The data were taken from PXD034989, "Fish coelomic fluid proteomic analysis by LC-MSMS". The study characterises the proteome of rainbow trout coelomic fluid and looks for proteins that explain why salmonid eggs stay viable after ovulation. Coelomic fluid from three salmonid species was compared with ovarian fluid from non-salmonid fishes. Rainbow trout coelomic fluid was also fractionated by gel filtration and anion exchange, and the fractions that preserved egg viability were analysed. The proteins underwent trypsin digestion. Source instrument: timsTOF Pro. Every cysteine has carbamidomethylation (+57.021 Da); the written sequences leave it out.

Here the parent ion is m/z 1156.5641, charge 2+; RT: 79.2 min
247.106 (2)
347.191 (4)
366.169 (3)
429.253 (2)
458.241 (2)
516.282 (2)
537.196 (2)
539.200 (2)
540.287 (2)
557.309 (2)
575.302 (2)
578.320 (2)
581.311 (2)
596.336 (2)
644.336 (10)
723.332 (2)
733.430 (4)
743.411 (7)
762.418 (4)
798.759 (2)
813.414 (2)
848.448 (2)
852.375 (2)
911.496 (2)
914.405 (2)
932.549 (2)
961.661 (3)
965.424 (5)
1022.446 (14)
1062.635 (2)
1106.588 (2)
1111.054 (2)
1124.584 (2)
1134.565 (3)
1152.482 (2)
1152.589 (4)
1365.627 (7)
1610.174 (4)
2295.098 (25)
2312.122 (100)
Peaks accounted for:
347.191	y3
575.302	y5
965.424	y9
1022.446	y10
1365.627	y13
848.448	b8
458.241	b4-H2O
557.309	b5-H2O
644.336	b6-H2O
743.411	b7-H2O
2312.122	precursor
Candidate sequences:
  QSIFVSVSVLTEGGGEM[+15.9949]VEAEK (probable)
Monoisotopic mass: 2311.1253 Da | Matched intensity: 62% | Cleavages seen: 6 of 21 | Neutral mass: 2311.114 Da